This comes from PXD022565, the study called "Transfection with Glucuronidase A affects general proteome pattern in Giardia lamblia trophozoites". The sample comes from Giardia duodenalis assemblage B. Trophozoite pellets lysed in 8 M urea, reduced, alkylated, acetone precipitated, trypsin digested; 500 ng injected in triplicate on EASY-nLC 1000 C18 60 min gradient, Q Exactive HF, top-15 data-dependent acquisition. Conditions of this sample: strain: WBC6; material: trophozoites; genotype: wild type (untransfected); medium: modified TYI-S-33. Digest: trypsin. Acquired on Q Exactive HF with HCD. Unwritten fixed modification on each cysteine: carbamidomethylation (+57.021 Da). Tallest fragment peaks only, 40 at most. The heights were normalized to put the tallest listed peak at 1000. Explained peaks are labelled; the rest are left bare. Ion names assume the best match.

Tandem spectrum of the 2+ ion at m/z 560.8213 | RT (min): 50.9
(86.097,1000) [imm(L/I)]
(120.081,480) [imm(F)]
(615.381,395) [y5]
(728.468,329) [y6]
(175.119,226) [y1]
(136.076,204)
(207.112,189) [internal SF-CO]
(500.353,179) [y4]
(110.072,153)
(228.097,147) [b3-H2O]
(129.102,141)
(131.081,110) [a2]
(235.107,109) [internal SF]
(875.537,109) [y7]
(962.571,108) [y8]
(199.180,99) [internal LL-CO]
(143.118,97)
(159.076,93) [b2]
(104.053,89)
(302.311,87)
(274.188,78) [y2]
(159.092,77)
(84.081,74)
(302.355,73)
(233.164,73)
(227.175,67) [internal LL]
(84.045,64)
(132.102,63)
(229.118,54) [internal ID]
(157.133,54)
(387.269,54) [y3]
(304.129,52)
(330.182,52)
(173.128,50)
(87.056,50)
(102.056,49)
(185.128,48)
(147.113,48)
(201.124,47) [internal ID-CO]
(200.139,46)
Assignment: ASSFIDLLVR 0.99
PTMs: none; Mass error: -0.7 ppm; Cleavages seen: 8 of 9; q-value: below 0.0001; Residues the ladder does not order: A1-S2